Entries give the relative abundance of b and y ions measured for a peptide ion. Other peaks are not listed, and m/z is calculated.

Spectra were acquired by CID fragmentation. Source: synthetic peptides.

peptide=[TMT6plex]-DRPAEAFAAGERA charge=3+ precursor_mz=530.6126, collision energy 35
246.16 = 17 = y2
251.15 = 12 = b2++
335.20 = 4 = b4++
345.20 = 12 = b1
399.72 = 46 = b5++
432.22 = 21 = y4
435.24 = 17 = b6++
501.30 = 75 = b2
503.26 = 42 = y5
508.77 = 29 = b7++
544.29 = 29 = b8++
545.27 = 25 = y11++
574.29 = 42 = y6
579.81 = 50 = b9++
608.32 = 54 = b10++
623.32 = 21 = y12++
672.84 = 100 = b11++
721.36 = 29 = y7
792.40 = 25 = y8
921.44 = 4 = y9

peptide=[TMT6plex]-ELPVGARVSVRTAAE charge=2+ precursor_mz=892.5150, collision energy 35
359.21 = 14 = b1
472.30 = 14 = b2
530.30 = 1 = y10++
547.28 = 2 = y5
558.81 = 1 = y11++
569.35 = 3 = b3
619.38 = 1 = b10++
646.35 = 5 = y6
656.87 = 9 = y13++
668.42 = 6 = b4
697.43 = 12 = b11++
713.41 = 100 = y14++
725.44 = 8 = b5
733.38 = 6 = y7
747.95 = 6 = b12++
783.47 = 13 = b13++
796.48 = 9 = b6
818.99 = 45 = b14++
832.45 = 8 = y8
952.58 = 5 = b7
988.55 = 1 = y9
1051.65 = 2 = b8
1138.68 = 2 = b9
1237.75 = 2 = b10
1312.73 = 4 = y13
1425.82 = 2 = y14

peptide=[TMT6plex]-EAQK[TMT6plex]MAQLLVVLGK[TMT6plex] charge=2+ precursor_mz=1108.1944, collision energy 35
359.21 = 6 = b1
376.28 = 22 = y1
430.25 = 6 = b2
433.30 = 44 = y2
485.85 = 1 = y7++
546.38 = 55 = y3
558.31 = 8 = b3
585.39 = 1 = y9++
623.35 = 40 = b7++
645.45 = 58 = y4
679.90 = 63 = b8++
736.44 = 100 = b9++
744.52 = 32 = y5
785.97 = 83 = b10++
829.54 = 13 = y11++
835.51 = 48 = b11++
857.60 = 32 = y6
892.05 = 5 = b12++
893.57 = 15 = y12++
915.57 = 36 = b4
920.56 = 5 = b13++
929.09 = 95 = y13++
970.69 = 26 = y7
1046.61 = 45 = b5
1098.74 = 13 = y8
1117.64 = 19 = b6
1169.78 = 27 = y9
1245.70 = 40 = b7
1300.82 = 30 = y10
1358.79 = 39 = b8
1471.87 = 56 = b9
1570.94 = 60 = b10
1658.08 = 8 = y11
1670.01 = 51 = b11
1783.09 = 28 = b12
1786.14 = 3 = y12
1840.11 = 10 = b13
1857.18 = 10 = y13

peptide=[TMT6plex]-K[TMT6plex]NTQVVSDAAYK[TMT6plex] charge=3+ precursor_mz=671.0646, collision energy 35
351.24 = 2 = b2++
376.28 = 22 = y1
401.76 = 5 = b3++
465.79 = 43 = b4++
515.33 = 91 = b5++
539.34 = 52 = y2
564.86 = 100 = b6++
587.43 = 3 = b1
605.34 = 1 = y9++
608.38 = 42 = b7++
610.38 = 36 = y3
655.86 = 8 = y10++
665.89 = 23 = b8++
681.41 = 37 = y4
701.41 = 3 = b9++
701.47 = 45 = b2
736.93 = 39 = b10++
796.44 = 18 = y5
802.52 = 1 = b3
818.46 = 14 = b11++
883.47 = 41 = y6
930.58 = 4 = b4
982.54 = 22 = y7
1029.65 = 4 = b5
1081.61 = 6 = y8
1128.71 = 2 = b6
1209.67 = 1 = y9

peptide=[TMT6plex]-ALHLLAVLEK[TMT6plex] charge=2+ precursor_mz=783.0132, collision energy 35
301.21 = 27 = b1
376.28 = 40 = y1
389.26 = 1 = b5++
414.29 = 41 = b2
424.78 = 4 = b6++
474.32 = 2 = b7++
505.32 = 40 = y2
507.84 = 3 = y7++
551.35 = 63 = b3
576.37 = 4 = y8++
595.38 = 2 = b9++
618.40 = 68 = y3
632.91 = 1 = y9++
664.43 = 100 = b4
717.47 = 56 = y4
777.52 = 5 = b5
788.51 = 41 = y5
848.56 = 50 = b6
901.59 = 76 = y6
947.62 = 45 = b7
1014.68 = 50 = y7
1060.71 = 22 = b8
1151.73 = 48 = y8
1189.75 = 27 = b9
1264.82 = 14 = y9